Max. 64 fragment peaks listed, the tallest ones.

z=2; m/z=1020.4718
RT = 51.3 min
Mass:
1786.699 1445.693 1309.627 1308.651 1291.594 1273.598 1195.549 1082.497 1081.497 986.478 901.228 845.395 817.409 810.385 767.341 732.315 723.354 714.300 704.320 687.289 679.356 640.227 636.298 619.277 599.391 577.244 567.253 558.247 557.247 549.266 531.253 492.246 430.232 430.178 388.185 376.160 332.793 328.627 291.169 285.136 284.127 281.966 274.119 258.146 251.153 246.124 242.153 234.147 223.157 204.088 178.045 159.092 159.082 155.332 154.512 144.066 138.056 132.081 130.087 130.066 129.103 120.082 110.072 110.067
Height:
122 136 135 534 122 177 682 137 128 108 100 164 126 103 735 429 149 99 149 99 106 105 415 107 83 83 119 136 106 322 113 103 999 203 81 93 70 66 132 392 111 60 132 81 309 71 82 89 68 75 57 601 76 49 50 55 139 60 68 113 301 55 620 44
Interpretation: SSSWFHLNTNVMSGSNGSK (prob. 0.99)
Modifications: none
Calculated mass: 2038.9167 Da
Precursor error: +6.1 ppm
Share of listed intensity explained: 66%
Protein: ADP-ribose pyrophosphatase, mitochondrial (NUDT9, Q9BW91)
Location: 40-58
Species: Homo sapiens
Order taken from the database: S1-F5, T9-V11, S15-N16, S18-K19
Assignments: 110.072 (Imm-H) | 120.082 (Imm-F) | 129.103 (y1-H2O) | 130.087 (y1-NH3) | 159.092 (Imm-W) | 223.157 (internal HL-CO) | 234.147 (y2) | 246.124 (internal SW-CO) | 251.153 (internal HL) | 274.119 (internal SW) | 285.136 (internal FH) | 291.169 (y3) | 388.185 (y4-NH3) | 430.178 (b4-H2O) | 492.246 (y5) | 531.253 (y6-H2O) | 549.266 (y6) | 558.247 (internal SWFH) | 577.244 (b5-H2O) | 619.277 (y7-NH3) | 636.298 (y7) | 704.320 (a6) | 714.300 (b6-H2O) | 723.354 (y14^2) | 732.315 (b6) | 767.341 (y8) | 817.409 (a7) | 845.395 (b7) | 1081.497 (y11) | 1082.497 (y11+i) | 1195.549 (y12) | 1273.598 (b11) | 1291.594 (y13-NH3) | 1445.693 (y14)

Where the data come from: This sample is of Homo sapiens origin. The data were collected using HCD fragmentation.